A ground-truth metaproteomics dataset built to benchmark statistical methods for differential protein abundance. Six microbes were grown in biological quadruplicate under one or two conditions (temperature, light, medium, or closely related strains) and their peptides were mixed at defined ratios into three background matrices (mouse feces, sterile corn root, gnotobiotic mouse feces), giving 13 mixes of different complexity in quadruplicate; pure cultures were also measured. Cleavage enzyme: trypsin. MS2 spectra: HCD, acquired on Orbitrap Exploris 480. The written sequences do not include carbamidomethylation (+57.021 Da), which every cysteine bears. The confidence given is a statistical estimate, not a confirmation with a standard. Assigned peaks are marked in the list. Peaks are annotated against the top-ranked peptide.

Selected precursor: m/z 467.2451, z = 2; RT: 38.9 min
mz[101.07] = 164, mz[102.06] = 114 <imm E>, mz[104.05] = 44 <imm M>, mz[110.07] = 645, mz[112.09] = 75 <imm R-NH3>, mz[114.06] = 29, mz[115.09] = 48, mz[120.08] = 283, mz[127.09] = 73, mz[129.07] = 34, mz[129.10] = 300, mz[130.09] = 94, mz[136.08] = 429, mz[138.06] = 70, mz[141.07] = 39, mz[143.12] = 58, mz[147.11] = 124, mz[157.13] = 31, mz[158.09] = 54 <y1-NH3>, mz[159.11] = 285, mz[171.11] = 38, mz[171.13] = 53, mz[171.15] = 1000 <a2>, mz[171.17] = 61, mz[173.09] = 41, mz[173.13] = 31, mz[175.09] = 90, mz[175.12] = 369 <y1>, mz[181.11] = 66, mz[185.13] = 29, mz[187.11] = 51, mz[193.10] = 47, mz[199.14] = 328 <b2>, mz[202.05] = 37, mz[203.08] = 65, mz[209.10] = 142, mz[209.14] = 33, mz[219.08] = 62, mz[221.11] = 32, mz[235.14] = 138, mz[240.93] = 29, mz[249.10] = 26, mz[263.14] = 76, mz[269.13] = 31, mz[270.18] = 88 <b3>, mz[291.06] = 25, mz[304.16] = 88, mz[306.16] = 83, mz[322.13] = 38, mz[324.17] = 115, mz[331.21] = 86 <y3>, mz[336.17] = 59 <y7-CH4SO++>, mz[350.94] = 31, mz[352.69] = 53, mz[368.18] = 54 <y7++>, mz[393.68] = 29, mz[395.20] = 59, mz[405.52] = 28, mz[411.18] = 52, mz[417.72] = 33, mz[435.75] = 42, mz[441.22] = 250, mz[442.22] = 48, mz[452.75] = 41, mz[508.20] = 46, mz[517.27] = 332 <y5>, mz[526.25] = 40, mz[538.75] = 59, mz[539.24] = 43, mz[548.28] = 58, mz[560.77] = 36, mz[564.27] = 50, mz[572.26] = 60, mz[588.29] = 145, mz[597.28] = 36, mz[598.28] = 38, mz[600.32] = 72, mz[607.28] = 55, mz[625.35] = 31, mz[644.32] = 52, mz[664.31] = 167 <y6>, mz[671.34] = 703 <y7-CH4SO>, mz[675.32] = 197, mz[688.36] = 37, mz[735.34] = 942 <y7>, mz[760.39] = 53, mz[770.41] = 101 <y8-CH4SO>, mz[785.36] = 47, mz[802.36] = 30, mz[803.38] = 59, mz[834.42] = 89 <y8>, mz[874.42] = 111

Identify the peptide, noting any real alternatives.
VVAM[Oxidation]GEGVR (confidence 99%)

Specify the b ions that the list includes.
b2 and b3.

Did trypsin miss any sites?
Missed cleavages: none.